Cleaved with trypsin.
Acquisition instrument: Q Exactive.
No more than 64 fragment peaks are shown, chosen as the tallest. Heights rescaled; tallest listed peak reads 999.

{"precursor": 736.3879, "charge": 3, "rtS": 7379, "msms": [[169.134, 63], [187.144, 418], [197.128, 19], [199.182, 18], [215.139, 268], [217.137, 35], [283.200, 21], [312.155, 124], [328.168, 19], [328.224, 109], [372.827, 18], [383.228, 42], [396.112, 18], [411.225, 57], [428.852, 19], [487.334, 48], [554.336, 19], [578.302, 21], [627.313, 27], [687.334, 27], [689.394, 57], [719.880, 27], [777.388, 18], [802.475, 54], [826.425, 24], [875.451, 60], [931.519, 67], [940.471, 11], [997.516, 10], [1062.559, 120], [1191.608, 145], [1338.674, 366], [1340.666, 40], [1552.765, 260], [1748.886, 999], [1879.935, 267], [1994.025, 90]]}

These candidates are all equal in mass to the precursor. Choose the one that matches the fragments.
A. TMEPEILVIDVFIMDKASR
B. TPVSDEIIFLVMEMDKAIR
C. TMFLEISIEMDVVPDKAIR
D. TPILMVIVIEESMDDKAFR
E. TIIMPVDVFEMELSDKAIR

Selected: E, TIIMPVDVFEMELSDKAIR. Ion matches (b and y): 0 for A, 1 for B, 1 for C, 2 for D and 14 for E.

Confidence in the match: 99%
Peak labels:
- y4+, 487.334
- y6+, 689.394
- y7+, 802.475
- y8+, 931.519
- y9+, 1062.559
- y10+, 1191.608
- y11+, 1338.674
- y13+, 1552.765
- y14++, 826.425
- y15+, 1748.886
- y16+, 1879.935
- y16++, 940.471
- y16+++, 627.313
- b2+, 215.139
- b3+, 328.224
- b2-H2O+, 197.128
- a2+, 187.144
- int(PVD), 312.155
- int(MPV), 328.168
- int(PVDV), 411.225
- int(PVDVFE), 687.334